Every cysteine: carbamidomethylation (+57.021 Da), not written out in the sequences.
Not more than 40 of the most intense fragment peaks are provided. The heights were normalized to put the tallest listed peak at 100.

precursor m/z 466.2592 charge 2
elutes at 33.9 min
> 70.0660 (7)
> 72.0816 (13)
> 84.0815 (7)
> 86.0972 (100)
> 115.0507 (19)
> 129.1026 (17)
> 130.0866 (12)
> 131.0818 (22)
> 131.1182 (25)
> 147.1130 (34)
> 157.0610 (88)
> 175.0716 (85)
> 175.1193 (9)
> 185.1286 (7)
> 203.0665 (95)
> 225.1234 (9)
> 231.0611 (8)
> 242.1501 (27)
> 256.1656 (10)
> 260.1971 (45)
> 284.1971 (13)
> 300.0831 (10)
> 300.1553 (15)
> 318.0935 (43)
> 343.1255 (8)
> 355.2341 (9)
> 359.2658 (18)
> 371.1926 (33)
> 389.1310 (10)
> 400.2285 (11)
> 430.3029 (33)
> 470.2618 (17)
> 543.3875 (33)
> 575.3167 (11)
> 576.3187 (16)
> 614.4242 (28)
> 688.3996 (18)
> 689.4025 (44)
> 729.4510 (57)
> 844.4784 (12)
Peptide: SDDALAVLK 99%
Modifications: none
Molecular formula: C40H70N10O15
Theoretical neutral mass: 930.5022 Da
Organism: Photorhabdus laumondii
Precursor neutral mass: 930.504 Da
Explained peaks:
ion	m/z
imm(L/I)	86.10
b2	203.07
a2	175.07
y7	729.45
y2	260.20
b3	318.09
y1	147.11
y5	543.39
internal DALA	371.19
y4	430.30
y6	614.42
y3	359.27
y1-H2O	129.10
internal DAL	300.16
imm(V)	72.08
internal LAV	284.20
y1-NH3	130.09
y8	844.48
b3-H2O	300.08
b4	389.13
internal ALA	256.17
internal ALAV	355.23
internal DD	231.06
imm(K-NH3)	84.08
internal AL	185.13

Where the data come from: Sample organism: Photorhabdus laumondii. Digestion protease: trypsin. Spectra from Q Exactive.